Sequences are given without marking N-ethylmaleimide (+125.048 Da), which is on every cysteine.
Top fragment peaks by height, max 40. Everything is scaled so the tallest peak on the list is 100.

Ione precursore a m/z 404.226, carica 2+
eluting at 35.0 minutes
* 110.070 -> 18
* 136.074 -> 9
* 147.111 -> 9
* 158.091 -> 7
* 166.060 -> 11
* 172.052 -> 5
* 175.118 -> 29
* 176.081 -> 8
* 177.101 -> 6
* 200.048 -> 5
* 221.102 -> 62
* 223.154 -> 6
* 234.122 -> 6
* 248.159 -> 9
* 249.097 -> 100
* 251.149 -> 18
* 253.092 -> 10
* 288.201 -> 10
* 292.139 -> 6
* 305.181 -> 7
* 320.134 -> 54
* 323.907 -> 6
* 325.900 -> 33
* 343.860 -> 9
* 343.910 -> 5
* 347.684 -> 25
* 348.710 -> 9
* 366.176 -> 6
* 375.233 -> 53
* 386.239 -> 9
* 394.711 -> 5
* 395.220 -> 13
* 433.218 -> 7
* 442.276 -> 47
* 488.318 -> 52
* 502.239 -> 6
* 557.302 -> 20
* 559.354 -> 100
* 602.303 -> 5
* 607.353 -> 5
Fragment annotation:
y1 +R	175.118
y2 +L	288.201
y3 +S	375.233
y4 +L	488.318
y5 +A	559.354
y6++ +H	348.710
b2 +(pyro)-QH	249.097
b3 +A	320.134
b4 +L	433.218
y1-NH3	158.091
b5-H2O	502.239
a2	221.102
a3	292.139
precursor-H2O++	395.220
immonium H	110.070
Peptide call: (pyro)-QHALSLR [0.99]
Calculated mass: 806.4399 Da
Backbone bonds with an ion: 6 of 6
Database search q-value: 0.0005
Order not shown by the fragments: none

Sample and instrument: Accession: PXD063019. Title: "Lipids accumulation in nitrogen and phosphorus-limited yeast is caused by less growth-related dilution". The study's record names Yarrowia lipolytica and Rhodotorula toruloides. Sample details: strain: IFO0880; material: cells; method: label-free data-dependent acquisition, Orbitrap Fusion Lumos. The sample was digested using trypsin. Fragmentation | HCD.